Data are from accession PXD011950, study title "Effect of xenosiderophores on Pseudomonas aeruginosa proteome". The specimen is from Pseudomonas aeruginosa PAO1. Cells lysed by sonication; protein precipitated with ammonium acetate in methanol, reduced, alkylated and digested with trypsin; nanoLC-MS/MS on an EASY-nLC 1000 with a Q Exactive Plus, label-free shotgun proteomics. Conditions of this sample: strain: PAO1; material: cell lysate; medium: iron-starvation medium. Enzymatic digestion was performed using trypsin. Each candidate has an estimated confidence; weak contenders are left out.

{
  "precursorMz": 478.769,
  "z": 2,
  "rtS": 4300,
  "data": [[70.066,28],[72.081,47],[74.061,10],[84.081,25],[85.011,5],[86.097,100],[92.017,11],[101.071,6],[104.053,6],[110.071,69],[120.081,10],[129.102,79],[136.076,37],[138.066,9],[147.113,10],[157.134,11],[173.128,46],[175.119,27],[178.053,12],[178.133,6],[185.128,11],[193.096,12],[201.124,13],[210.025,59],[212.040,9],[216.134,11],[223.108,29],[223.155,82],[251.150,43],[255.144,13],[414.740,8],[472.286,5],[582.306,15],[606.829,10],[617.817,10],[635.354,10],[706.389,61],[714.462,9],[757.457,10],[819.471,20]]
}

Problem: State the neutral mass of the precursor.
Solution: First m/z − 1.00728, then × 2: 955.523 Da.

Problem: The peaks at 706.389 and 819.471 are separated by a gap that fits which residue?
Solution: The gap equals 113.082 and corresponds to leucine or isoleucine (L/I), which has a residue mass of 113.084.

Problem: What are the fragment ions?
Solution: 175.119: y1; 472.286: y4; 635.354: y5; 706.389: y6; 819.471: y7; 251.150: b2; 255.144: y2-NH3; 223.155: a2; 157.134: IA-CO internal; 173.128: SI-CO internal; 185.128: IA internal; 201.124: SI internal; 70.066: immonium P; 86.097: immonium L/I; 110.071: immonium H; 136.076: immonium Y

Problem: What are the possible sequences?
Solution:
1. HIAYSIPR, probability 0.99

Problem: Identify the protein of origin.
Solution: Putrescine/agmatine-binding protein (PA2592, Q9I0P5), residues 260 to 267.